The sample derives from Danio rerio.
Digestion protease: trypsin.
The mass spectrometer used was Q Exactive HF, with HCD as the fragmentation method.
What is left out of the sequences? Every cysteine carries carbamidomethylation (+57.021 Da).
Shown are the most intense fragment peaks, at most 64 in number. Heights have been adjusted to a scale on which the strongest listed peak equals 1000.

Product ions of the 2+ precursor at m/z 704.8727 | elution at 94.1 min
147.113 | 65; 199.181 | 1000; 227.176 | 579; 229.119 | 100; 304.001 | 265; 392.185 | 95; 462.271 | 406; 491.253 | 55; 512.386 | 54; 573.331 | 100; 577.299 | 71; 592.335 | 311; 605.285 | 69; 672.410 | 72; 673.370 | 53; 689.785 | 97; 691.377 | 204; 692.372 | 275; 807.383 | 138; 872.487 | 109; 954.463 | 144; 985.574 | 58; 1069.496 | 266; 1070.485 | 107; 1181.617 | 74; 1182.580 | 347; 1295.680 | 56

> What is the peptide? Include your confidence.
LILDFTEDPAFK [secure]

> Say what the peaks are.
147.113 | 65 y1; 199.181 | 1000 a2; 227.176 | 579 b2; 229.119 | 100 LD internal; 304.001 | 265 unassigned; 392.185 | 95 unassigned; 462.271 | 406 y4; 491.253 | 55 unassigned; 512.386 | 54 unassigned; 573.331 | 100 unassigned; 577.299 | 71 y5; 592.335 | 311 unassigned; 605.285 | 69 unassigned; 672.410 | 72 unassigned; 673.370 | 53 unassigned; 689.785 | 97 unassigned; 691.377 | 204 unassigned; 692.372 | 275 unassigned; 807.383 | 138 y7; 872.487 | 109 unassigned; 954.463 | 144 y8; 985.574 | 58 unassigned; 1069.496 | 266 y9; 1070.485 | 107 unassigned; 1181.617 | 74 unassigned; 1182.580 | 347 y10; 1295.680 | 56 unassigned

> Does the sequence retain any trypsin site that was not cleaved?
The peptide contains none.